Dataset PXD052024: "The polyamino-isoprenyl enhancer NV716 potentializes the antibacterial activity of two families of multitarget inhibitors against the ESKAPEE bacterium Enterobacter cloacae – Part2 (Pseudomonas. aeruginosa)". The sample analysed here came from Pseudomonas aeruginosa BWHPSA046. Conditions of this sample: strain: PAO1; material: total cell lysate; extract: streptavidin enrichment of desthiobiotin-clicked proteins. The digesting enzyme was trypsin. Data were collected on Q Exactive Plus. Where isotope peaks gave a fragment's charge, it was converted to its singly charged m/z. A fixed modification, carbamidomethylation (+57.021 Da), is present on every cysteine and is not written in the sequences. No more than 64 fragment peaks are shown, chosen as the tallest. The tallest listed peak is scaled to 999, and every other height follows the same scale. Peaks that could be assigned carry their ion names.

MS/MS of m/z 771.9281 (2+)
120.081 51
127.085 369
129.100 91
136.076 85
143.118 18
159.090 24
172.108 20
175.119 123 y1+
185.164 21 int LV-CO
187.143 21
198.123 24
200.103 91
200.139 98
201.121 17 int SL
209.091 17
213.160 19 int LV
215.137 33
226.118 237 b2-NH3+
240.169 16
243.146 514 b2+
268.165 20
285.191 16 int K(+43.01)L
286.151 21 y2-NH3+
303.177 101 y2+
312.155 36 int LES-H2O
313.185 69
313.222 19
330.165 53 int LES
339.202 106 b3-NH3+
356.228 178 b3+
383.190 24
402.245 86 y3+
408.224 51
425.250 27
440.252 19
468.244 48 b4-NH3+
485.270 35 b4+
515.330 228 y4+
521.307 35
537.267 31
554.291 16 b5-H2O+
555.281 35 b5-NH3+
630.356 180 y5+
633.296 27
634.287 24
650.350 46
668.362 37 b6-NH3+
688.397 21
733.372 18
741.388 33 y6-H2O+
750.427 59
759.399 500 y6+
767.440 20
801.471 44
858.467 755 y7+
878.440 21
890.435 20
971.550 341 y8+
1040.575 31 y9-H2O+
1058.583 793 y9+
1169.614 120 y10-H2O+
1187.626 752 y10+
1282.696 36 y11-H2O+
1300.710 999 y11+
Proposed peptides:
1. AK(+43.01)LESLVEDLVQR: probable, 90%
Theoretical neutral mass: 1541.8413 Da; Error: +0.2 ppm; Precursor neutral mass: 1541.842 Da; Residues whose order the peaks leave open: A1-K2